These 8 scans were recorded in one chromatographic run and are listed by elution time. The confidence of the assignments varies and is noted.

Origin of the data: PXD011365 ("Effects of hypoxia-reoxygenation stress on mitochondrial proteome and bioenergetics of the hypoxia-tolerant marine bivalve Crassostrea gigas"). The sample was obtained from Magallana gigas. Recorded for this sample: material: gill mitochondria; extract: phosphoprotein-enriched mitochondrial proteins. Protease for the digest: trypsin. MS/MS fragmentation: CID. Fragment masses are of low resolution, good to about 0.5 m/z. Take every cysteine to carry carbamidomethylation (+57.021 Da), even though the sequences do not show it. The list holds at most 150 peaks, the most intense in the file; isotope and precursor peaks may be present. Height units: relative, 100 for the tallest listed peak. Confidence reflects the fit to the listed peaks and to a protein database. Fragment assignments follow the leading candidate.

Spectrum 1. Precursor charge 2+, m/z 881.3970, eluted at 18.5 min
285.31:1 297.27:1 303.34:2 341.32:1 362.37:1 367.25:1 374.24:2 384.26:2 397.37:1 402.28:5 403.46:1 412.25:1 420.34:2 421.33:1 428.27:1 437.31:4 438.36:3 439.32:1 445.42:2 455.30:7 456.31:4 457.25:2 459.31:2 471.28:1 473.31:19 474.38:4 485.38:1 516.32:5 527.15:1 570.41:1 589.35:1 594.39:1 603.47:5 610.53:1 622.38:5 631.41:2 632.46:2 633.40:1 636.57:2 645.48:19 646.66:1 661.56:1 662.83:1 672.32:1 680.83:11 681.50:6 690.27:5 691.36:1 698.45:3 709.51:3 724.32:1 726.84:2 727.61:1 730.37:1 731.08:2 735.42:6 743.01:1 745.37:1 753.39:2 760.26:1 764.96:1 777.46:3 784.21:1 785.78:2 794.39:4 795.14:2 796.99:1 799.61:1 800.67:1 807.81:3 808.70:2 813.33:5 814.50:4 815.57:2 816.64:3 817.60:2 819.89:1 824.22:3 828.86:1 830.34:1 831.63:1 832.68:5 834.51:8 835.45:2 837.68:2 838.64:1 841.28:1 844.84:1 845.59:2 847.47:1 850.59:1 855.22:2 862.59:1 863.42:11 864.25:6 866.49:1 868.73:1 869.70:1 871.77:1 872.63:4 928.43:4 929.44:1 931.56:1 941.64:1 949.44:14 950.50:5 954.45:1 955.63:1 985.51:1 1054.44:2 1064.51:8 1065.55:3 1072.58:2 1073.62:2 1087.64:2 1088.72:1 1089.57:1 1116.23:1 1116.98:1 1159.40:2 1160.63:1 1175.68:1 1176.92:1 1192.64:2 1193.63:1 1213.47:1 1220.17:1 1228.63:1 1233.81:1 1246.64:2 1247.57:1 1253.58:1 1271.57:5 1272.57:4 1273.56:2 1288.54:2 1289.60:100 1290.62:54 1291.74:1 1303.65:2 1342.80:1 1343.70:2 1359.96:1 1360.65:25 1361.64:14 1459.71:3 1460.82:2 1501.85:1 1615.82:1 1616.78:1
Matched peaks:
516.32 → y5
603.47 → y6
690.27 → y7
777.46 → y8
834.51 → y9
949.44 → y10
1064.51 → y11
1192.64 → y12
1289.60 → y13
645.48 → y13(2+)
1360.65 → y14
680.83 → y14(2+)
1459.71 → y15
794.39 → y16(2+)
402.28 → b4
473.31 → b5
698.45 → b7
813.33 → b8
928.43 → b9
1246.64 → b13
1303.65 → b14
1271.57 → y13-H2O
384.26 → b4-H2O
455.30 → b5-H2O
445.42 → a5
872.63 → prec-H2O(2+)
403.46 → b4 M+1
474.38 → b5 M+1
691.36 → y7 M+1
835.45 → y9 M+1
929.44 → b9 M+1
950.50 → y10 M+1
1065.55 → y11 M+1
1193.63 → y12 M+1
1247.57 → b13 M+1
1290.62 → y13 M+1
1361.64 → y14 M+1
1460.82 → y15 M+1
ID: SSQVAPQDN[Deamidated]GSSSGPTNK (high, 99%)
Mods: deamidation on N9; Formula: C69H112N22O32; Error: -1.1 ppm; Intensity explained: 64%; Cleavages seen: 13 of 17

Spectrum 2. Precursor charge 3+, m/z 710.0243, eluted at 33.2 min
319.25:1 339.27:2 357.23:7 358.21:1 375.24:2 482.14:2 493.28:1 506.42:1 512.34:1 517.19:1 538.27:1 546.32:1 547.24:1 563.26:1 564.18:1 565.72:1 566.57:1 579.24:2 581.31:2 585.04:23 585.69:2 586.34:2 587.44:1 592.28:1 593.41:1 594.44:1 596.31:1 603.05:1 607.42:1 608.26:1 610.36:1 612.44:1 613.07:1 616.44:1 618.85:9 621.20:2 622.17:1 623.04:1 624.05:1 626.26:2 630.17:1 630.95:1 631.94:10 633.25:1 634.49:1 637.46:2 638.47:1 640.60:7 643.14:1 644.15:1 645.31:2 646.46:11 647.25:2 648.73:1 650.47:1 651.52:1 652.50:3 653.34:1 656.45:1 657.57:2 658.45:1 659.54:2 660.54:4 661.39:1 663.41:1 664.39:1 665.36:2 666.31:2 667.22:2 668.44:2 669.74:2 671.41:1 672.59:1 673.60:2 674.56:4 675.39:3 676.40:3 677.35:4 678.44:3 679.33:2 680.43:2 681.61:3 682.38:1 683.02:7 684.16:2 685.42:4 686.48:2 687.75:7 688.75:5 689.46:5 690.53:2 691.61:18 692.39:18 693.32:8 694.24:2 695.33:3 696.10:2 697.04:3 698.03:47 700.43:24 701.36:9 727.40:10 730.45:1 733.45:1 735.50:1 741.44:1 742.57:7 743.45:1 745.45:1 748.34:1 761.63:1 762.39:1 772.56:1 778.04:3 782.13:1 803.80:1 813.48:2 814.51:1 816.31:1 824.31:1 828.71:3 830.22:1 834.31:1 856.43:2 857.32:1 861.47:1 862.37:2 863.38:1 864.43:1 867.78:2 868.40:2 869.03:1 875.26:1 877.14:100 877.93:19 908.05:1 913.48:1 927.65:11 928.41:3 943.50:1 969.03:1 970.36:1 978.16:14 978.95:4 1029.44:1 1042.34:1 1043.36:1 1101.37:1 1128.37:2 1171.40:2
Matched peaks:
727.40 → y6
742.57 → y14(2+)
778.04 → y15(2+)
828.71 → y16(2+)
877.14 → y17(2+)
585.04 → y17(3+)
927.65 → y18(2+)
618.85 → y18(3+)
978.16 → y19(2+)
657.57 → b14(2+)
646.46 → y19-H2O(3+)
357.23 → b4-H2O
691.61 → y13(2+) or b15-H2O(2+)
358.21 → b4-H2O M+1
ID: TATTPTATPTATPTSSPDRPR isolated at M+1 (high, 99%)
Mods: none; Formula: C88H147N27O34; Intensity explained: 38%; Cleavages seen: 8 of 20

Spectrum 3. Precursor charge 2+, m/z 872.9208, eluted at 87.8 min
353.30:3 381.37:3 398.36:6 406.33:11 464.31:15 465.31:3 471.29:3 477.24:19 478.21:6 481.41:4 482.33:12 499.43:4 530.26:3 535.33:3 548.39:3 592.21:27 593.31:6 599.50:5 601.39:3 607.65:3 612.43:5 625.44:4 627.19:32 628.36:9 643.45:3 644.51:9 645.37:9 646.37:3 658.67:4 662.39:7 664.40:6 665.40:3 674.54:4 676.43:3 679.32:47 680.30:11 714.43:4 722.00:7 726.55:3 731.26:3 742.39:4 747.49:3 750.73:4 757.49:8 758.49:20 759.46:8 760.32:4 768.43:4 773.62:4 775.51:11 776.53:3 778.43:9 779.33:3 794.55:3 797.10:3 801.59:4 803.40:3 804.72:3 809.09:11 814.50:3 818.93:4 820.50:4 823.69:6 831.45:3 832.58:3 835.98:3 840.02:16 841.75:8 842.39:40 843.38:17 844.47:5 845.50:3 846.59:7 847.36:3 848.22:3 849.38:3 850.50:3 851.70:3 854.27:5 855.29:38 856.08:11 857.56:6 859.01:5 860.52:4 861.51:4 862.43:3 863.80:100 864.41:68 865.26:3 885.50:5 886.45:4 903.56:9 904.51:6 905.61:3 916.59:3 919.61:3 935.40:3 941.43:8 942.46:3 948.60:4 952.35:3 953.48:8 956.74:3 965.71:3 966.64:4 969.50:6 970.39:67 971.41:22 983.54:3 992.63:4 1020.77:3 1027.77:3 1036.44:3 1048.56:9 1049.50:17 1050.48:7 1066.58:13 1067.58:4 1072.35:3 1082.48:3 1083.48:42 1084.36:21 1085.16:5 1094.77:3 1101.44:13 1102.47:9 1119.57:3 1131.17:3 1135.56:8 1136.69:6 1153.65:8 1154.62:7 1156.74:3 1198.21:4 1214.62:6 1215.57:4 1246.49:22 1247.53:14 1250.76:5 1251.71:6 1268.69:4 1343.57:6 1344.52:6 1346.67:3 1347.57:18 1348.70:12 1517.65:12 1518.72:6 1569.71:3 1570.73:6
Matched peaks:
406.33 → y3
477.24 → y4
592.21 → y5
679.32 → y6
842.39 → y7
970.39 → y8
1083.48 → y9
1246.49 → y10
1347.57 → y11
1517.65 → y13
809.09 → y14(2+)
775.51 → b7
903.56 → b8
1066.58 → b9
1153.65 → b10
1268.69 → b11
1570.73 → b14
952.35 → y8-H2O
482.33 → b5-NH3
645.37 → b6-NH3
757.49 → b7-H2O
758.49 → b7-NH3
885.50 → b8-H2O
1048.56 → b9-H2O
1049.50 → b9-NH3
1135.56 → b10-H2O
471.29 → a5
863.80 → prec-H2O(2+)
478.21 → y4 M+1
593.31 → y5 M+1
646.37 → b6-NH3 M+1
680.30 → y6 M+1
776.53 → b7 M+1
843.38 → y7 M+1
904.51 → b8 M+1
971.41 → y8 M+1
1050.48 → b9-NH3 M+1
1067.58 → b9 M+1
1084.36 → y9 M+1
1136.69 → b10-H2O M+1
1247.53 → y10 M+1
1348.70 → y11 M+1
1518.72 → y13 M+1
ID: QVGLTYIQYSN[Deamidated]ACAR (high, 99%)
Mods: deamidation on N11; Formula: C75H117N21O25S; Error: +1.2 ppm; Intensity explained: 54%; Cleavages seen: 12 of 14

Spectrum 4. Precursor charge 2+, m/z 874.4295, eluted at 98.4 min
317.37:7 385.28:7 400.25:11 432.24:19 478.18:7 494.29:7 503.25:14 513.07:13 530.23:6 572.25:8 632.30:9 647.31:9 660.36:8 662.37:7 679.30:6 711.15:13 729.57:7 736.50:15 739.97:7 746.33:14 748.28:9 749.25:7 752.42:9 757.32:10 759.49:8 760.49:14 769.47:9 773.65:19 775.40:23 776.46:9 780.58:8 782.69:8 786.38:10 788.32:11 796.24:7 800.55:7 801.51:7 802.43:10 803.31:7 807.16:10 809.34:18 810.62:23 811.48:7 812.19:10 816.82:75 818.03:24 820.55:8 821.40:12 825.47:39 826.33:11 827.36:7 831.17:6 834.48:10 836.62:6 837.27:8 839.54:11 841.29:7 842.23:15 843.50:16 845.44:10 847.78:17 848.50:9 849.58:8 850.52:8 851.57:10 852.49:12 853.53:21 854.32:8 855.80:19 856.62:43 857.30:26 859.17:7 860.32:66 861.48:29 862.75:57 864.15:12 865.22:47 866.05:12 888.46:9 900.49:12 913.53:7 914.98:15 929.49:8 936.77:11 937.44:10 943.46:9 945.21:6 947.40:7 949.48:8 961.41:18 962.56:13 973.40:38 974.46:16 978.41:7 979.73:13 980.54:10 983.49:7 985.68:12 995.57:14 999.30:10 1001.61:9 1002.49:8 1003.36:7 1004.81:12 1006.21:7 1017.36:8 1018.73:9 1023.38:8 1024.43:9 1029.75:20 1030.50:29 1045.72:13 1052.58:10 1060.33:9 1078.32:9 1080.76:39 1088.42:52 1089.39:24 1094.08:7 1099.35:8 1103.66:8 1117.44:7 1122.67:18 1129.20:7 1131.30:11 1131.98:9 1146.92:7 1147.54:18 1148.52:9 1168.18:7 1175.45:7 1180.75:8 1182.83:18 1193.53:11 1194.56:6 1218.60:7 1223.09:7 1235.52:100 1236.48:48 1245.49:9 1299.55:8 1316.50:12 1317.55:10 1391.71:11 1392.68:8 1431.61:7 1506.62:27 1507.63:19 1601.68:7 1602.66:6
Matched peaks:
432.24 → y4
503.25 → y5
632.30 → y6
746.33 → y7
860.32 → y8
973.40 → y9
1088.42 → y10
1235.52 → y11
1391.71 → y13
1506.62 → y14
513.07 → b5
660.36 → b6
775.40 → b7
888.46 → b8
1245.49 → b11
1316.50 → b12
1431.61 → b13
1601.68 → b15
757.32 → b7-H2O
1099.35 → b10-NH3
1299.55 → b12-NH3
865.22 → prec-H2O(2+)
776.46 → b7 M+1
861.48 → y8 M+1
974.46 → y9 M+1
1089.39 → y10 M+1
1236.48 → y11 M+1
1392.68 → y13 M+1
1507.63 → y14 M+1
1602.66 → b15 M+1
ID: IQDGVFDINNEAN[Deamidated]GIK (fairly high, 95%)
Mods: deamidation on N13; Formula: C75H118N20O28; Error: +1.1 ppm; Intensity explained: 32%; Cleavages seen: 12 of 15

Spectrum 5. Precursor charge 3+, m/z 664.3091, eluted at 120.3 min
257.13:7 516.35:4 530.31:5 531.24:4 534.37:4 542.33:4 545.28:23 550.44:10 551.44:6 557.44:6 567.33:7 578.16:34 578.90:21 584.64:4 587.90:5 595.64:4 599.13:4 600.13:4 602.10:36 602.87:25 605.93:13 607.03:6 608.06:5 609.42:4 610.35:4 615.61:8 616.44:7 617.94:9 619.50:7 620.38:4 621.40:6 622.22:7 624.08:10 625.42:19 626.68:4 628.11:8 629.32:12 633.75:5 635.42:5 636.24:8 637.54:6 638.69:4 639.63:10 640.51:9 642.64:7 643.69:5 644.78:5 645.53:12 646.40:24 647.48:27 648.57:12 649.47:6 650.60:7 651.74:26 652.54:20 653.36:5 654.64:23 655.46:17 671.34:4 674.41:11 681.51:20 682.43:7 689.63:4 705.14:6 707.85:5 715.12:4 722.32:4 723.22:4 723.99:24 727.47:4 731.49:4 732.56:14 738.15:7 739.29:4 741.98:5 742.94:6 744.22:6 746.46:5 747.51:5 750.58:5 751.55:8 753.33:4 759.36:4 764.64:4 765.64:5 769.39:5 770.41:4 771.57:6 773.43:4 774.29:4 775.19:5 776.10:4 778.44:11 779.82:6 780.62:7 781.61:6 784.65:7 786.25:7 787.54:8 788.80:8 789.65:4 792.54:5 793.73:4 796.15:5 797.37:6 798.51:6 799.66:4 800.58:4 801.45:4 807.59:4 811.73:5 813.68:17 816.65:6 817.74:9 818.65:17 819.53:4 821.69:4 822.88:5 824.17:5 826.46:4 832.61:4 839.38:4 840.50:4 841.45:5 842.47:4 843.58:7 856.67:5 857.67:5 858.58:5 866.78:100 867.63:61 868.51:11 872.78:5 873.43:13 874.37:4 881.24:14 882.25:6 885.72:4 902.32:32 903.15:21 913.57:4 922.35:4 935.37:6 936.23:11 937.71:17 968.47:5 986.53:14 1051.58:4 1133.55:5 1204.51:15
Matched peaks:
545.28 → y5
674.41 → y6
610.35 → b7
839.38 → b9
986.53 → b10
1133.55 → b11
1204.51 → b12
723.99 → b14(2+)
ID: VPGSGDPDNFFAIEPTN[Deamidated]GR (medium, 80%)

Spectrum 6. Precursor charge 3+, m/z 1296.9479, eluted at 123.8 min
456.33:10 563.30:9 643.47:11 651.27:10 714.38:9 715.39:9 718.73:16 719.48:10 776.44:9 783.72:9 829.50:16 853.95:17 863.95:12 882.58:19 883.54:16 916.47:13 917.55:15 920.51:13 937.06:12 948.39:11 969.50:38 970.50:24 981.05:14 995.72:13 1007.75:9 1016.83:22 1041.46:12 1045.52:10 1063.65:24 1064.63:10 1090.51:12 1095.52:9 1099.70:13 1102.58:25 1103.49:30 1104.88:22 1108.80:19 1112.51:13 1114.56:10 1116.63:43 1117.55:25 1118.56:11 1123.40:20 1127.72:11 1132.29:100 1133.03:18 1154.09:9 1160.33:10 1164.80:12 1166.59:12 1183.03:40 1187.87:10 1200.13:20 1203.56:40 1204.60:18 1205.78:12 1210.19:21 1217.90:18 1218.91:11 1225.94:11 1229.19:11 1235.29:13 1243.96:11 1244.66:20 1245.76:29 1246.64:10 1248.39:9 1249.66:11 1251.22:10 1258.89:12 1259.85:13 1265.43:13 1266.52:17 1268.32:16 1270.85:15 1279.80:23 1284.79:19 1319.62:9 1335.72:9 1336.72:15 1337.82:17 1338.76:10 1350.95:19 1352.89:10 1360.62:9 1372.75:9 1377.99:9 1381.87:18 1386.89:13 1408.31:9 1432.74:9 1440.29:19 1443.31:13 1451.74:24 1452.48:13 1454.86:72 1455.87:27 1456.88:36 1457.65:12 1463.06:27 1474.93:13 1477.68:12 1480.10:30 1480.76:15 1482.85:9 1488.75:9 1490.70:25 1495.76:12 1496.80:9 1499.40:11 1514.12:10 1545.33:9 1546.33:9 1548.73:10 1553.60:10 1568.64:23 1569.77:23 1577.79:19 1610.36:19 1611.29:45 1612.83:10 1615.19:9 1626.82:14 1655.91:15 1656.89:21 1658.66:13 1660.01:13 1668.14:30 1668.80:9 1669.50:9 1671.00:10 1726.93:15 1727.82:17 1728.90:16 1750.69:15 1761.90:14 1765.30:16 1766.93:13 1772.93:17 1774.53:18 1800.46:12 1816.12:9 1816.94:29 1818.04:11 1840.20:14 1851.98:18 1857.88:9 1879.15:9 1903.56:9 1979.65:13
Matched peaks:
563.30 → y5
882.58 → y8
969.50 → y9
1116.63 → y10
1244.66 → y11
1454.86 → y13
1568.64 → y14
1655.91 → y15
1726.93 → y16
920.51 → y17(2+)
1268.32 → y22(2+)
1381.87 → y24(2+)
1610.36 → y28(2+)
1668.14 → y29(2+)
1772.93 → y31(2+)
1217.90 → b21(2+)
1386.89 → b24(2+)
1335.72 → b12-H2O
970.50 → y9 M+1
1117.55 → y10 M+1
1455.87 → y13 M+1
1569.77 → y14 M+1
1727.82 → y16 M+1
ID: QQSPIDIQTDKVCYDQELASNPLQFSYGVCQGAK isolated at M+1 (low, 60%); or Q[Deamidated]QSPIDIQTDKVCYDQELASNPLQFSYGVCQGAK (very low, 15%)
The 1 Da shift has two readings: isotope or deamidation.

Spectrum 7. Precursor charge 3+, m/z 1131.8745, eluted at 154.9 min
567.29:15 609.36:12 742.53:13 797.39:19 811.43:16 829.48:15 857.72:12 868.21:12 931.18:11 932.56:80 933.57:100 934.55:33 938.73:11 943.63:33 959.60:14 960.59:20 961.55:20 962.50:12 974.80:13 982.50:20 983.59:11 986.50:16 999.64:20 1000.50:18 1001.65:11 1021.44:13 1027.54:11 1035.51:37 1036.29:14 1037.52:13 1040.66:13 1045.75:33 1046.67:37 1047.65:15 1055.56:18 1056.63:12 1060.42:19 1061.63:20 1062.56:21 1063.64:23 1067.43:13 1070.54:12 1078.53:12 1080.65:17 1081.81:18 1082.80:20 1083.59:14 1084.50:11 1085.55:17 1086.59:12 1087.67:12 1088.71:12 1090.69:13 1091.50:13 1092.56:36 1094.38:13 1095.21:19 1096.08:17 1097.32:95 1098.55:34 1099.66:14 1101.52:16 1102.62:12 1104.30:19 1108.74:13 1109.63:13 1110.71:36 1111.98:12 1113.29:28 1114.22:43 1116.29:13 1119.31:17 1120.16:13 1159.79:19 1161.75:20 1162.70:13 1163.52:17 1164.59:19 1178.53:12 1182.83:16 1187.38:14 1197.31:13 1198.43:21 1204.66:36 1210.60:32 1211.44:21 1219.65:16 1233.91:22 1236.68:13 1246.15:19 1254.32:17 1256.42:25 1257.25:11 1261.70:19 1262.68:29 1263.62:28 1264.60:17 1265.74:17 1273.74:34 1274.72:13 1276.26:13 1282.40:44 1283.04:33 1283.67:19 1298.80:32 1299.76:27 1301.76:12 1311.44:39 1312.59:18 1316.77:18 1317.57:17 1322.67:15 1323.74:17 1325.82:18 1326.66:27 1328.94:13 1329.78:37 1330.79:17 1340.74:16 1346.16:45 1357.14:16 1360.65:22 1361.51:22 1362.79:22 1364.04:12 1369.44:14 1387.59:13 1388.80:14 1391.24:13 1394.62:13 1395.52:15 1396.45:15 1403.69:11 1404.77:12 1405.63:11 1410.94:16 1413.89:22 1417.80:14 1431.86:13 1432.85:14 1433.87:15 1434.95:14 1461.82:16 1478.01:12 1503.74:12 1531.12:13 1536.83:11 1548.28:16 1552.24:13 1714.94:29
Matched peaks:
567.29 → y5
797.39 → y7
982.50 → y9
1097.32 → y10
1210.60 → y11
1323.74 → y12
1394.62 → y13
1283.04 → y24(2+)
1326.66 → y25(2+)
742.53 → b7
829.48 → b8
1040.66 → b10
1092.56 → b21(2+)
1552.24 → b29(2+)
983.59 → y9 M+1
1211.44 → y11 M+1
ID: AIIDLESSPNTDNN[Deamidated]AMQALALLDNATEEFGSK (very low, 35%); or AIIDLESSPNTDN[Deamidated]NAMQALALLDNATEEFGSK (very low, 20%); or AIIDLESSPN[Deamidated]TDNNAMQALALLDNATEEFGSK (very low, 15%); or AIIDLESSPNTDNNAMQ[Deamidated]ALALLDNATEEFGSK (very low, 10%)

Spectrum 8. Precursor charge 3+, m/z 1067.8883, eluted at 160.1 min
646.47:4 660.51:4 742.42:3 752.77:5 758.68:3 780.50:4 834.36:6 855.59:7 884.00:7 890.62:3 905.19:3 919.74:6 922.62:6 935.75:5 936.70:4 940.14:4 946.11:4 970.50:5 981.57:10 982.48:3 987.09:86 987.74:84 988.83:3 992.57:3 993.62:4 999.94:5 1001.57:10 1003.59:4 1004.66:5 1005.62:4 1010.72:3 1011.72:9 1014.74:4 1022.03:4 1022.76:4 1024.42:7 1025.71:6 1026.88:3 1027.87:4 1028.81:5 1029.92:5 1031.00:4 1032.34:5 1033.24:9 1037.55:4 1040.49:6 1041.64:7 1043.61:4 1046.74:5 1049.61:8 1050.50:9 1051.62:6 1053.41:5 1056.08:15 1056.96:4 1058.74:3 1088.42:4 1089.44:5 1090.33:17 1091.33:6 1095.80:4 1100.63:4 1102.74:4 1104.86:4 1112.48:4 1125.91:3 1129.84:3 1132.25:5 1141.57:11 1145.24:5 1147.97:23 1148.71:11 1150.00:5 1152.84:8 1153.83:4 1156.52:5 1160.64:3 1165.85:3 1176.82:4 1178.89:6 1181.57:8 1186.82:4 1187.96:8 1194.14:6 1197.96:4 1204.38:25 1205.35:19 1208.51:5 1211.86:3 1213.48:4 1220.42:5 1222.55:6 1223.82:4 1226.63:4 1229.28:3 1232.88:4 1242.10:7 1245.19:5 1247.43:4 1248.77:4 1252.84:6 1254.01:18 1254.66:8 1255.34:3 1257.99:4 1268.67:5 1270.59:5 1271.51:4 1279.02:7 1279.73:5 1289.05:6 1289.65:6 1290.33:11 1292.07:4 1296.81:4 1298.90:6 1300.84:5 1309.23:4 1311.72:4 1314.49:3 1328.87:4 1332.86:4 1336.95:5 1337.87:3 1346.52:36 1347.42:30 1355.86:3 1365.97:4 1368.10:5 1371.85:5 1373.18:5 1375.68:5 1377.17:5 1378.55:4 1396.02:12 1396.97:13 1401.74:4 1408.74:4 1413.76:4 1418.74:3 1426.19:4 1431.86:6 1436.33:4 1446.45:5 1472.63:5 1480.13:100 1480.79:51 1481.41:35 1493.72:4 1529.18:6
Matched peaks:
742.42 → y8
855.59 → y9
1090.33 → y20(2+)
1147.97 → y21(2+)
1204.38 → y22(2+)
1254.01 → y23(2+)
1346.52 → y25(2+)
1396.02 → y26(2+)
987.09 → y28(3+) or b28(3+)
1480.13 → y28(2+) or b28(2+)
ID: NQPAVNAVIDGN[Deamidated]EIVYRDYVDISVAVAAPK (medium, 70%); or NQPAVN[Deamidated]AVIDGNEIVYRDYVDISVAVAAPK (very low, 5%)
Positional isomers that this scan does not fully resolve.